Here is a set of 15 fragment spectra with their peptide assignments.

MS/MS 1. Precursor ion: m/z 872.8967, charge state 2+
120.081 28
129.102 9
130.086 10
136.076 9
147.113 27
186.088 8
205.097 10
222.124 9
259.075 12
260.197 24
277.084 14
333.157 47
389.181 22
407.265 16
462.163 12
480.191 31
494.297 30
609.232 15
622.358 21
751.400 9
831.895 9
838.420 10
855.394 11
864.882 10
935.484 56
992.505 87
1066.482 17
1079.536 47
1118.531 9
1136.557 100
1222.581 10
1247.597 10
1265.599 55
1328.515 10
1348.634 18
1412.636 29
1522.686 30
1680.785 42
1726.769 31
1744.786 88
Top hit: FGQM(+15.99)EGSGPSEQSFIK
Match confidence: 99%
Theoretical neutral mass: 1743.7774 Da
Share of listed intensity explained: 81%
Cleavages seen: 13 of 15
Measured neutral mass: 1743.779 Da
Annotation: [(1136.557, "y11"), (1744.786, "parent"), (992.505, "y9"), (935.484, "y8"), (1265.599, "y12"), (1079.536, "y10"), (333.157, "b3"), (480.191, "b4"), (1522.686, "y14-H2O"), (494.297, "y4"), (1412.636, "y13"), (120.081, "immonium F"), (147.113, "y1"), (260.197, "y2"), (622.358, "y5"), (1348.634, "y13-CH4SO"), (407.265, "y3"), (609.232, "b5"), (277.084, "internal M(+15.99)E"), (259.075, "internal M(+15.99)E-H2O"), (462.163, "internal GQM(+15.99)E"), (205.097, "b2"), (130.086, "y1-NH3"), (1247.597, "y12-H2O"), (129.102, "y1-H2O"), (751.400, "y6"), (186.088, "internal GQ")]

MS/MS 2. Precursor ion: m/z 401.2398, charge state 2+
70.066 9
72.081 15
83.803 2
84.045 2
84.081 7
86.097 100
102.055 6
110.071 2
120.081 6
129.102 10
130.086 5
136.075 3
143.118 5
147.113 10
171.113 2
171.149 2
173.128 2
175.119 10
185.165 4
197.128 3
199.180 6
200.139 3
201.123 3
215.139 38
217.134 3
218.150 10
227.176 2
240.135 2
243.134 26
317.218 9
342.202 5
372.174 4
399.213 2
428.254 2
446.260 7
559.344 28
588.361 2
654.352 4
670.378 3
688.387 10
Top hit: LEIEVAK
Match confidence: 99%
Theoretical neutral mass: 800.4644 Da
Share of listed intensity explained: 83%
Cleavages seen: 6 of 6
Measured neutral mass: 800.465 Da
Annotation: [(86.097, "immonium L/I"), (215.139, "a2"), (559.344, "y5"), (243.134, "b2"), (72.081, "immonium V"), (129.102, "y1-H2O"), (218.150, "y2"), (688.387, "y6"), (147.113, "y1"), (317.218, "y3"), (446.260, "y4"), (84.081, "immonium K-NH3"), (102.055, "immonium E"), (143.118, "internal VA-CO"), (130.086, "y1-NH3"), (342.202, "internal IEV"), (372.174, "internal EIE"), (200.139, "y2-H2O"), (670.378, "y6-H2O"), (201.123, "y2-NH3"), (428.254, "y4-H2O"), (171.113, "internal VA"), (84.045, "immonium E-H2O")]

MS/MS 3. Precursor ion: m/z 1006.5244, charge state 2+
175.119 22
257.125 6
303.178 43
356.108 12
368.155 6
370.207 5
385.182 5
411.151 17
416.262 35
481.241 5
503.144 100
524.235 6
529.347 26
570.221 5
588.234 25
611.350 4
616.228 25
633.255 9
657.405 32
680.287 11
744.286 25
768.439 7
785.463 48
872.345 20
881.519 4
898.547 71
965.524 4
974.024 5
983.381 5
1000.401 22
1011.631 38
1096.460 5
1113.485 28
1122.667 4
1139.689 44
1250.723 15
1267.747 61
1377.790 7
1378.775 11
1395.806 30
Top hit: QEDMLQQQILQQLIQR
Match confidence: 99%
Theoretical neutral mass: 2011.0521 Da
Share of listed intensity explained: 61%
Cleavages seen: 11 of 15
Measured neutral mass: 2011.034 Da
Annotation: [(898.547, "y7"), (1267.747, "y10"), (785.463, "y6"), (1139.689, "y9"), (303.178, "y2"), (1011.631, "y8"), (416.262, "y3"), (657.405, "y5"), (1395.806, "y11"), (529.347, "y4"), (175.119, "y1"), (1250.723, "y10-NH3"), (356.108, "b3-NH3"), (1378.775, "y11-NH3"), (768.439, "y6-NH3"), (257.125, "internal QQ"), (385.182, "internal QQQ"), (370.207, "internal LQQ"), (881.519, "y7-NH3"), (1122.667, "y9-NH3")]

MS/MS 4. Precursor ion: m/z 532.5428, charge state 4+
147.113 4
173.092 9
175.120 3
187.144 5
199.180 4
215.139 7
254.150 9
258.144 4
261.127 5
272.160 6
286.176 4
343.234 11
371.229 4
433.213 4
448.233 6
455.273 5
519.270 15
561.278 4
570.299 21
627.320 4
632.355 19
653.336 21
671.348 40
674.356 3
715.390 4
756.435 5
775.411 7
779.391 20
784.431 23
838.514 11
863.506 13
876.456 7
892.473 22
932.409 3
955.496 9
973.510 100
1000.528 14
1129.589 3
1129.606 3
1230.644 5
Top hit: RALNDTIITGVPTTINYHK
Match confidence: 99%
Theoretical neutral mass: 2126.1484 Da
Share of listed intensity explained: 63%
Cleavages seen: 12 of 18
Measured neutral mass: 2126.142 Da
Annotation: [(973.510, "y8"), (671.348, "b6"), (784.431, "b7"), (653.336, "b6-H2O"), (570.299, "b5"), (254.150, "internal GVP"), (955.496, "y8-H2O"), (215.139, "internal TI"), (775.411, "y6"), (876.456, "y7"), (272.160, "internal ITG"), (187.144, "internal TI-CO"), (756.435, "a7"), (455.273, "b4"), (1230.644, "y11"), (258.144, "internal TGV"), (561.278, "y4"), (371.229, "internal ITGV"), (147.113, "y1"), (1129.606, "y10"), (674.356, "y5")]

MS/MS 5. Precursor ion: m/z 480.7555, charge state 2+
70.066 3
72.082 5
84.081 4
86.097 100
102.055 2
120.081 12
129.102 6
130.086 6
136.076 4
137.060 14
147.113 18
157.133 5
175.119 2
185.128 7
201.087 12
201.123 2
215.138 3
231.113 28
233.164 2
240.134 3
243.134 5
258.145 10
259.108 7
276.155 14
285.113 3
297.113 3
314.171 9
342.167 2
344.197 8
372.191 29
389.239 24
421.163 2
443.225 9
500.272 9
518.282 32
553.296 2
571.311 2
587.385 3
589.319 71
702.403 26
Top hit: (-17.03)-QFLAELEK
Match confidence: 99%
Theoretical neutral mass: 959.4964 Da
Share of listed intensity explained: 90%
Cleavages seen: 6 of 7
Measured neutral mass: 959.496 Da
Annotation: [(86.097, "immonium L/I"), (589.319, "y5"), (518.282, "y4"), (372.191, "b3"), (231.113, "a2"), (702.403, "y6"), (389.239, "y3"), (147.113, "y1"), (276.155, "y2"), (120.081, "immonium F"), (201.087, "internal AE"), (258.145, "y2-H2O"), (443.225, "b4"), (500.272, "y4-H2O"), (314.171, "internal LAE"), (344.197, "a3"), (259.108, "b2"), (185.128, "internal LA"), (130.086, "y1-NH3"), (129.102, "y1-H2O"), (157.133, "internal LA-CO"), (243.134, "internal EL"), (84.081, "immonium K-NH3"), (215.138, "internal EL-CO"), (102.055, "immonium E"), (571.311, "y5-H2O")]

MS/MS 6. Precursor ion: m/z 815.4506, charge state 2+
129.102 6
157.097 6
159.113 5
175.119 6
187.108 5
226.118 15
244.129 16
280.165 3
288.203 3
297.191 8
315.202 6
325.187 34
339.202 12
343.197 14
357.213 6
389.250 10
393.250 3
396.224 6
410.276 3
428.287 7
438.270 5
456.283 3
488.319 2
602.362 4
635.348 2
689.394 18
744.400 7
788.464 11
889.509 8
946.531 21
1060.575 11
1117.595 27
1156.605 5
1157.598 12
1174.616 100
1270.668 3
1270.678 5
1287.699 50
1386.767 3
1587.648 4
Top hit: GVSVLGGNGTVSNVTLR
Match confidence: 99%
Theoretical neutral mass: 1628.8846 Da
Share of listed intensity explained: 90%
Cleavages seen: 15 of 16
Protein match: AT-hook motif nuclear-localized protein 27 (AHL27, Q9S7C9)
Position in protein: 140-156
Measured neutral mass: 1628.887 Da
Annotation: [(1174.616, "y12"), (1287.699, "y13"), (325.187, "b4-H2O"), (1117.595, "y11"), (946.531, "y9"), (689.394, "y6"), (244.129, "b3"), (226.118, "b3-H2O"), (343.197, "b4"), (1157.598, "y12-NH3"), (1060.575, "y10"), (788.464, "y7"), (389.250, "y3"), (889.509, "y8"), (428.287, "a5"), (157.097, "b2"), (315.202, "a4"), (357.213, "internal SVLG"), (129.102, "a2"), (175.119, "y1"), (159.113, "internal VS-CO"), (187.108, "internal VS"), (438.270, "b5-H2O"), (1270.678, "y13-NH3"), (1156.605, "y12-H2O"), (602.362, "y5"), (456.283, "b5"), (1386.767, "y14"), (288.203, "y2"), (488.319, "y4"), (635.348, "y13-H2O^2")]

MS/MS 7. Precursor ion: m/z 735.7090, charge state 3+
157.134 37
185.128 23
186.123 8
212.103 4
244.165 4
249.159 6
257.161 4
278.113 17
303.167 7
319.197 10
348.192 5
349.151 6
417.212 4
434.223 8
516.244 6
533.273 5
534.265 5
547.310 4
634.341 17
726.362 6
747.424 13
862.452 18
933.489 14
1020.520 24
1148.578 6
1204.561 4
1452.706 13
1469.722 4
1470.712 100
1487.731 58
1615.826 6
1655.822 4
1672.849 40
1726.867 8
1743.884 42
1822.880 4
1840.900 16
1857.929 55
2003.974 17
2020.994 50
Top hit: ALYNAGKPNQQSADLSIDTAK
Match confidence: 99%
Theoretical neutral mass: 2204.1073 Da
Share of listed intensity explained: 92%
Cleavages seen: 15 of 20
Measured neutral mass: 2204.105 Da
Annotation: [(1470.712, "y14-NH3"), (1487.731, "y14"), (1857.929, "y18"), (2020.994, "y19"), (1743.884, "y17"), (1672.849, "y16"), (157.134, "a2"), (1020.520, "y10"), (185.128, "b2"), (862.452, "y8"), (634.341, "y6"), (278.113, "internal YN"), (2003.974, "y19-NH3"), (1840.900, "y18-NH3"), (933.489, "y9"), (747.424, "y7"), (319.197, "y3"), (434.223, "y4"), (186.123, "internal GK"), (1726.867, "y17-NH3"), (1148.578, "y11"), (349.151, "internal YNA"), (516.244, "b5-NH3"), (1615.826, "y15"), (533.273, "b5"), (348.192, "b3"), (1469.722, "y14-H2O"), (212.103, "internal PN"), (257.161, "internal AGK"), (1655.822, "y16-NH3"), (547.310, "y5")]

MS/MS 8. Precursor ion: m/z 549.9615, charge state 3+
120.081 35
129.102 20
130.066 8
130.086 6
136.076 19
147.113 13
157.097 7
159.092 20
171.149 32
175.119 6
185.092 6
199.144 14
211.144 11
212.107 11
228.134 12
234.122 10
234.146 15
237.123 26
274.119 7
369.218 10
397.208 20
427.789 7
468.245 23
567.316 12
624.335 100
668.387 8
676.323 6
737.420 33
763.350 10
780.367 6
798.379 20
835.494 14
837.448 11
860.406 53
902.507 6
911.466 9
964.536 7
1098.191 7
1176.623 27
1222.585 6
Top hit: VVWSPDGGLLGVAYSK
Match confidence: 99%
Theoretical neutral mass: 1646.8668 Da
Share of listed intensity explained: 65%
Cleavages seen: 11 of 15
Measured neutral mass: 1646.863 Da
Annotation: [(624.335, "y6"), (737.420, "y7"), (171.149, "a2"), (1176.623, "y12"), (468.245, "y4"), (798.379, "b8"), (159.092, "immonium W"), (129.102, "y1-H2O"), (397.208, "y3"), (136.076, "immonium Y"), (234.146, "y2"), (199.144, "b2"), (147.113, "y1"), (567.316, "y5"), (228.134, "internal GGL"), (369.218, "y7^2"), (911.466, "b9"), (274.119, "internal WS"), (157.097, "internal GV"), (964.536, "y10"), (130.086, "y1-NH3"), (780.367, "b8-H2O"), (185.092, "internal SP")]

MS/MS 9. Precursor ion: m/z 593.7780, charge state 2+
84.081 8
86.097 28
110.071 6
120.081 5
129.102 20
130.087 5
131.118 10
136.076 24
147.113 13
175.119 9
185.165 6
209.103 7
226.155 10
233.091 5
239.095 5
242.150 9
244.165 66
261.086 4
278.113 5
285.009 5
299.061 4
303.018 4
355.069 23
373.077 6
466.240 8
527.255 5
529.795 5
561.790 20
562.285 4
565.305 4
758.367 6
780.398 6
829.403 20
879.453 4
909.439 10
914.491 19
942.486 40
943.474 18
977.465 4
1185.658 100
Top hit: YNENTVYQR
Match confidence: 90%
Theoretical neutral mass: 1185.5415 Da
Share of listed intensity explained: 12%
Cleavages seen: 5 of 8
Measured neutral mass: 1185.541 Da
Annotation: [(136.076, "immonium Y"), (909.439, "y7"), (175.119, "y1"), (466.240, "y3"), (780.398, "y6"), (278.113, "b2"), (565.305, "y4"), (261.086, "b2-NH3")]

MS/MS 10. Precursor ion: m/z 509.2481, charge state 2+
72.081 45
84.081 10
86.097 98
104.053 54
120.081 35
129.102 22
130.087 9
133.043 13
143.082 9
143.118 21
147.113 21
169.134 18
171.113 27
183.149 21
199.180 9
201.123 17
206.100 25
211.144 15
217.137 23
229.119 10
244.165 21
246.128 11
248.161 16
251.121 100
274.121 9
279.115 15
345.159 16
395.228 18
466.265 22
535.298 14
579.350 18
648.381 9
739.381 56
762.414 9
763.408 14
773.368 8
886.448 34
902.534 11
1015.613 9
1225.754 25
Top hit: MFC(+57.02)IAFTK
Match confidence: 99%
Theoretical neutral mass: 1016.4823 Da
Share of listed intensity explained: 61%
Cleavages seen: 7 of 7
Measured neutral mass: 1016.482 Da
Annotation: [(251.121, "a2"), (86.097, "immonium L/I"), (739.381, "y6"), (104.053, "immonium M"), (120.081, "immonium F"), (886.448, "y7"), (466.265, "y4"), (129.102, "y1-H2O"), (147.113, "y1"), (579.350, "y5"), (395.228, "y3"), (345.159, "internal C(+57.02)IA"), (248.161, "y2"), (279.115, "b2"), (133.043, "immonium C(cam)"), (246.128, "internal C(+57.02)I-CO"), (84.081, "immonium K-NH3"), (130.087, "y1-NH3"), (274.121, "internal C(+57.02)I")]

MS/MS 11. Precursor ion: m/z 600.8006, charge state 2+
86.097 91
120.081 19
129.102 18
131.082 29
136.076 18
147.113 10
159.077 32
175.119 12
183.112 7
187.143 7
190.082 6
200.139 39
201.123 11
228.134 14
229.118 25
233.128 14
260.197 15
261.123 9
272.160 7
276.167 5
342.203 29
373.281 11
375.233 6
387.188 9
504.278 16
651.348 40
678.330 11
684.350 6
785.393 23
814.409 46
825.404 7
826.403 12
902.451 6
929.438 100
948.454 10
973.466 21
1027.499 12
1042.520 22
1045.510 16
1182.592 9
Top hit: SAIDYFEVTR
Match confidence: 99%
Theoretical neutral mass: 1199.5823 Da
Share of listed intensity explained: 62%
Cleavages seen: 8 of 9
Measured neutral mass: 1199.587 Da
Annotation: [(929.438, "y7"), (86.097, "immonium L/I"), (814.409, "y6"), (651.348, "y5"), (159.077, "b2"), (131.082, "a2"), (229.118, "internal ID"), (1042.520, "y8"), (120.081, "immonium F"), (136.076, "immonium Y"), (504.278, "y4"), (175.119, "y1"), (201.123, "internal VT"), (387.188, "b4"), (183.112, "internal VT-H2O"), (272.160, "b3"), (375.233, "y3"), (276.167, "y2")]

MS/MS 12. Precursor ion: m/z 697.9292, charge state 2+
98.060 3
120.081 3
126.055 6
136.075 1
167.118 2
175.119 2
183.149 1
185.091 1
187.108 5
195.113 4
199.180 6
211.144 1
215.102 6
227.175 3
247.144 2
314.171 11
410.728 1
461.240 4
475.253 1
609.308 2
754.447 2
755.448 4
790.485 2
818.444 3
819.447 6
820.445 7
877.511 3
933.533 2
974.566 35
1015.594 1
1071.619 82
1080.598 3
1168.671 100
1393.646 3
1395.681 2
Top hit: LIPPPSFEILLR
Match confidence: 99%
Theoretical neutral mass: 1393.8333 Da
Share of listed intensity explained: 77%
Cleavages seen: 6 of 11
Measured neutral mass: 1393.844 Da
Annotation: [(1168.671, "y10"), (1071.619, "y9"), (974.566, "y8"), (199.180, "a2"), (195.113, "internal PP"), (877.511, "y7"), (227.175, "b2"), (120.081, "immonium F"), (167.118, "internal PP-CO"), (175.119, "y1"), (790.485, "y6"), (183.149, "internal IP-CO"), (211.144, "internal IP"), (185.091, "internal PS")]

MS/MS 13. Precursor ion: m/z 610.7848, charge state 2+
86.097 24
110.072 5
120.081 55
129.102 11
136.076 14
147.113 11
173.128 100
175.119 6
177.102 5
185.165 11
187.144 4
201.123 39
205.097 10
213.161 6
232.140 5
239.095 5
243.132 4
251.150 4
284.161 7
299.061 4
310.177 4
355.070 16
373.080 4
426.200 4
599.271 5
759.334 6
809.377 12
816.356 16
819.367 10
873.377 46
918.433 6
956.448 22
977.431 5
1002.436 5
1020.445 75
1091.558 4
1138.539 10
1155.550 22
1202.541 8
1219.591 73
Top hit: SIFGGSM(+15.99)NTYK
Match confidence: 99%
Theoretical neutral mass: 1219.5543 Da
Share of listed intensity explained: 67%
Cleavages seen: 6 of 10
Measured neutral mass: 1219.555 Da
Annotation: [(173.128, "a2"), (1020.445, "y9"), (120.081, "immonium F"), (873.377, "y8"), (201.123, "b2"), (86.097, "immonium L/I"), (956.448, "y9-CH4SO"), (816.356, "y7"), (136.076, "immonium Y"), (809.377, "y8-CH4SO"), (129.102, "y1-H2O"), (147.113, "y1"), (205.097, "internal FG"), (759.334, "y6"), (1002.436, "y9-H2O"), (177.102, "internal FG-CO"), (310.177, "y2")]

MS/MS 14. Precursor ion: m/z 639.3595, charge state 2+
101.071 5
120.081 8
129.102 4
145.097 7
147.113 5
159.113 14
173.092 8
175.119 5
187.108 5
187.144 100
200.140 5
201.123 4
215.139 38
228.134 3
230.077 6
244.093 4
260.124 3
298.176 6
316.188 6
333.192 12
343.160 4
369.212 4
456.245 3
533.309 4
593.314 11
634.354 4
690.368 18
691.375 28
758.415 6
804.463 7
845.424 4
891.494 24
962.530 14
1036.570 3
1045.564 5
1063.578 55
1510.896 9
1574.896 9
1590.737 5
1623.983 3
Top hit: TITASLGTSIWK
Match confidence: 99%
Theoretical neutral mass: 1276.7027 Da
Share of listed intensity explained: 73%
Cleavages seen: 9 of 11
Measured neutral mass: 1276.704 Da
Annotation: [(187.144, "a2"), (1063.578, "y10"), (215.139, "b2"), (691.375, "y6"), (891.494, "y8"), (962.530, "y9"), (333.192, "y2"), (173.092, "internal TA"), (804.463, "y7"), (145.097, "internal TA-CO"), (316.188, "b3"), (298.176, "b3-H2O"), (1045.564, "y10-H2O"), (147.113, "y1"), (369.212, "b4-H2O"), (634.354, "y5"), (201.123, "internal SL"), (129.102, "y1-H2O"), (533.309, "y4"), (456.245, "b5-H2O"), (260.124, "internal TAS")]

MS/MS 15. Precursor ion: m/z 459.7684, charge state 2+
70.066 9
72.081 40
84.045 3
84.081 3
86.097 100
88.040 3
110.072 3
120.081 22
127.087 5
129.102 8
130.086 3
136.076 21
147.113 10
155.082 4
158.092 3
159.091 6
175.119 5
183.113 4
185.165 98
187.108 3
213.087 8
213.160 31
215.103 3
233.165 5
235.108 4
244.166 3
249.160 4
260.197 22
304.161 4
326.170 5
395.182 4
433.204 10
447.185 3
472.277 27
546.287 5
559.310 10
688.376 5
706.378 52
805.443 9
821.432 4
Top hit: IVFSPDLK
Match confidence: 99%
Theoretical neutral mass: 917.5222 Da
Share of listed intensity explained: 82%
Cleavages seen: 6 of 7
Measured neutral mass: 917.522 Da
Annotation: [(86.097, "immonium L/I"), (185.165, "a2"), (706.378, "y6"), (72.081, "immonium V"), (213.160, "b2"), (472.277, "y4"), (120.081, "immonium F"), (260.197, "y2"), (559.310, "y5"), (147.113, "y1"), (805.443, "y7"), (70.066, "immonium P"), (129.102, "y1-H2O"), (213.087, "internal PD"), (326.170, "internal PDL"), (235.108, "internal FS"), (130.086, "y1-NH3"), (447.185, "internal FSPD"), (84.081, "immonium K-NH3"), (88.040, "immonium D")]

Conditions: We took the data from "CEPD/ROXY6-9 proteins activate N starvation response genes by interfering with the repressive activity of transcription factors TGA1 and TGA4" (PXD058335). The sample analysed here came from Arabidopsis thaliana. Proteins were proteolysed with trypsin. Data were collected on Q Exactive HF. Note that fragments of known charge are reported as if singly charged.